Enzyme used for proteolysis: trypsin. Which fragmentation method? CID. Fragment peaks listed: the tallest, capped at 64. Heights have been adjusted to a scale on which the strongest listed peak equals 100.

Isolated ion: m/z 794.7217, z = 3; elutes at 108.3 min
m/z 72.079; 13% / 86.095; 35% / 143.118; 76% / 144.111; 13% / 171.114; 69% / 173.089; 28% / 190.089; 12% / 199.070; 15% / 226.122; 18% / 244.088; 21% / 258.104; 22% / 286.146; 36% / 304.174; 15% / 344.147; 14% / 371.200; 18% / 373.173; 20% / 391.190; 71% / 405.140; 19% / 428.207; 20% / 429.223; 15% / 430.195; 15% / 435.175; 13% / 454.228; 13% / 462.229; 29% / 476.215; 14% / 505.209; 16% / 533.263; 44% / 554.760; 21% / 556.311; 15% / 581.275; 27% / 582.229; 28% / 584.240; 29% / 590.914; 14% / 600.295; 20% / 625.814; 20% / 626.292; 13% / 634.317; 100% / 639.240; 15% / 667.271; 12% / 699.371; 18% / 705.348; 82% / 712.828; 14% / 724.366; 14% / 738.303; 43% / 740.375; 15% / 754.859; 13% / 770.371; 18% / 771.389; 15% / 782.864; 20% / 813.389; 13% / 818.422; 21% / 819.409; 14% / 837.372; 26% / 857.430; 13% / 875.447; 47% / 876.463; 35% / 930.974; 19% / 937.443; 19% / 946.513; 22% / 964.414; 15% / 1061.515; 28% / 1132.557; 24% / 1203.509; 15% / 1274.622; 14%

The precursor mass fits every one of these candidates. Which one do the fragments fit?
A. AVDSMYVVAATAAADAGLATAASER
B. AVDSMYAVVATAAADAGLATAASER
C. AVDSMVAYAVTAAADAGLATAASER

Answer B: AVDSMYAVVATAAADAGLATAASER. Per candidate, the matched b and y ions number 14 for A, 16 for B and 14 for C.

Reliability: almost certain, 99%
Peaks accounted for: 634.317: y6 | 705.348: y7 | 143.118: a2 | 391.190: y3 | 171.114: b2 | 875.447: y9 | 533.263: y5 | 738.303: b7 | 286.146: y2-18 | 86.095: immonium L/I | 462.229: y4 | 1061.515: y11 | 173.089: int AT | 837.372: b8 | 1132.557: y12 | 946.513: y10 | 818.422: y8 | 373.173: b4 | 930.974: y20-18^2+ | 429.223: y9-18^2+ | 1274.622: y14 | 72.079: immonium V | 857.430: y9-18 | 667.271: b6